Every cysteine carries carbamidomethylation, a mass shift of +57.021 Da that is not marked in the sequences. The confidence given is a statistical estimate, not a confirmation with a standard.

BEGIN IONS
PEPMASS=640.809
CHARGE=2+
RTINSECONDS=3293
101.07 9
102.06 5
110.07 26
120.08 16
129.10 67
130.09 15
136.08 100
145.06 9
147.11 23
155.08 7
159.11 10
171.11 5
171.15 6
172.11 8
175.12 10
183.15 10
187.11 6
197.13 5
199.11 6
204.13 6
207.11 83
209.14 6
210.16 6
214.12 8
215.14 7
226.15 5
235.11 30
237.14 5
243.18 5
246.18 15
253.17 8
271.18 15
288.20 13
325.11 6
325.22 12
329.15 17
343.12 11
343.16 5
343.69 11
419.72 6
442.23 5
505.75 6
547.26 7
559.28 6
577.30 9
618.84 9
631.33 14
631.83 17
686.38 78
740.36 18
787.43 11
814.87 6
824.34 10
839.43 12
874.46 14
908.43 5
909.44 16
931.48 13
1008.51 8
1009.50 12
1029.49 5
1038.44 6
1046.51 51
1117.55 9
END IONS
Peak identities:
175.12 y1 +R
288.20 y2 +L
686.38 y6
343.69 y6^2+
787.43 y7 +T
874.46 y8 +S
931.48 y9 +G
1046.51 y10 +N[Deamidated]
1117.55 y11 +A
559.28 y11^2+
235.11 b2 +YA
271.18 y2-17
1029.49 y10-17
207.11 a2
145.06 int. GS
171.11 int. TP-28
199.11 int. TP
343.16 int. GSTP
102.06 E immonium
136.08 Y immonium
Sequences that fit:
1. YAN[Deamidated]GSTPTAELR	99%
Mods: deamidation on N3; Formula: C54H85N15O21; Calculated mass: 1279.6044 Da; Cleavages seen: 8 of 11; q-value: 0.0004; Protein: succinate dehydrogenase (NEMVEDRAFT_v1g113343, A7SCJ3); Location: 482-493; Protein's organism: Nematostella vectensis; Measured neutral mass: 1279.603 Da; Order not shown by the fragments: P7-E10

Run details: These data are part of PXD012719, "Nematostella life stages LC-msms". Material from Nematostella vectensis was analysed. The protease here was trypsin. Peptides were fragmented with HCD and the spectra were recorded on Q Exactive.